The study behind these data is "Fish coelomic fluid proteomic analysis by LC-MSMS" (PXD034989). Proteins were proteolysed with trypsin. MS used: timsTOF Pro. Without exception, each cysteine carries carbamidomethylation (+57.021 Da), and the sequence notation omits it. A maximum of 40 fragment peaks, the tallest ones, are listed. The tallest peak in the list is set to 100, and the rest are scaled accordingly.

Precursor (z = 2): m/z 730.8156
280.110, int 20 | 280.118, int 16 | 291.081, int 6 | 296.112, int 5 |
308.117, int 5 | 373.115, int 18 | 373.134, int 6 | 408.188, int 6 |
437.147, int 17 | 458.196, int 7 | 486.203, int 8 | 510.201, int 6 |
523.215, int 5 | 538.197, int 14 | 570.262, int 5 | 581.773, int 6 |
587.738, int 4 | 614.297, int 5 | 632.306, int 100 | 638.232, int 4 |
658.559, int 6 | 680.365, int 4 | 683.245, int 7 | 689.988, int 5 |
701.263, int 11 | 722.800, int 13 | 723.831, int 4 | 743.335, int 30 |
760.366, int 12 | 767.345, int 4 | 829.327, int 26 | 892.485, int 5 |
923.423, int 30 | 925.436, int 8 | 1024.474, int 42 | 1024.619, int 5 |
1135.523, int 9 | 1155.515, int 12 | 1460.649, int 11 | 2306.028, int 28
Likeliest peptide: CFETYQPCDIK [good, 90%]
Elemental formula: C63H93N15O21S2; Bonds covered: 4 of 10; From protein: SE-cephalotoxin-like (LOC116055156, A0A8C9YIH3); Residues: 388-398; Neutral mass: 1459.617 Da; Residues whose order the peaks leave open: C1-E3, P7-K11
Identified fragments:
280.110 a2
373.115 PCD internal
437.147 b3
486.203 PCDI internal
510.201 a4
538.197 b4
614.297 y5-H2O
632.306 y5
683.245 b5-H2O
701.263 b5
743.335 y6-NH3
760.366 y6
829.327 b6
923.423 y7
1024.474 y8
1135.523 y9-H2O